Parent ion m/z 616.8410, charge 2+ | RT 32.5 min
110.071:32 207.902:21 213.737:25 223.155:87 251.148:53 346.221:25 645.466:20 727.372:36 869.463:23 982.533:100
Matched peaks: y(7) = 727.37 | y(9) +AA = 869.46 | y(10) +L = 982.53 | b(2) +HI = 251.15 | b(3)-H2O = 346.22 | a(2) = 223.16 | imm(H) = 110.07
Proposed peptide: HILAAPAPATDR
ID confidence: 90%
PTMs: none
Formula: C54H89N17O16
Calculated mass: 1231.6673 Da
Error: +0.1 ppm
Share of listed intensity explained: 84%
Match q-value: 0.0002
Order not shown by the fragments: H1-I2, P6-R12

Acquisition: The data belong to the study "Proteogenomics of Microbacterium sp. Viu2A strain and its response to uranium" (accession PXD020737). Sampled organism(s): Microbacterium sp. Sample details: strain: Viu2A. Digestion of the proteins employed trypsin. Instrument = Q Exactive HF.